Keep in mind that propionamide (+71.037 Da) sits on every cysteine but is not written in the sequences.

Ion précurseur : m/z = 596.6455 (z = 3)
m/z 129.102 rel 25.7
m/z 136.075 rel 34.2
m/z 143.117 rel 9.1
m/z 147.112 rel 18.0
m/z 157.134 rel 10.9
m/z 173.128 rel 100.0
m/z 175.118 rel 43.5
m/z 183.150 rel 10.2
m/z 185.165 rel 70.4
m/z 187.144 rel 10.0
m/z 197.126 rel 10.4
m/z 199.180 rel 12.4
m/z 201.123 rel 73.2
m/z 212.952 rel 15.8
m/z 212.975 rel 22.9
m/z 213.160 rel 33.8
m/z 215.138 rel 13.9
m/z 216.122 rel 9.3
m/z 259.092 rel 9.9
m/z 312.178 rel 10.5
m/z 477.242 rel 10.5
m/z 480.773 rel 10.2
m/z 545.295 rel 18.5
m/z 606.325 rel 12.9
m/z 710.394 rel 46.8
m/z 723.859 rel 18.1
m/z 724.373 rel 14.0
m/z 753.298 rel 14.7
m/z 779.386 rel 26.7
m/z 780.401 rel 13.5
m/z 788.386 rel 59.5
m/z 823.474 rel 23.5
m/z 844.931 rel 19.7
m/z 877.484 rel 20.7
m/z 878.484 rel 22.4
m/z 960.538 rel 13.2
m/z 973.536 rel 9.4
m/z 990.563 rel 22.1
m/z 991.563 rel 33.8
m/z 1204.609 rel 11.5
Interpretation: VLEEIDEHIGELVHR
Estimated confidence: secure
Next best: n/a
Mods: none
Error: -3.7 ppm
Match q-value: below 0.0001
Source protein: Bis(5'-adenosyl)-triphosphatase ENPP4 (ENPP4, A2VDP5)
Location: 206-220
Annotation:
175.118,y1
185.165,a2
213.160,b2
259.092,int(EE)
312.178,y2
480.773,y8(2+)
545.295,y9(2+)
710.394,y6
723.859,y12(2+)
779.386,y13-H2O(2+)
788.386,y13(2+)
823.474,y7
844.931,y14(2+)
960.538,y8
1204.609,y10

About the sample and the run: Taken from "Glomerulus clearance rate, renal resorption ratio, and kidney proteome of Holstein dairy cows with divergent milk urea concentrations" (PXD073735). Source species: Bos taurus. Conditions of this sample: strain: German Holstein; material: kidney cortex and medulla; medium: total mixed ration, 15% crude protein. Digestion: trypsin. Source instrument: Q Exactive HF.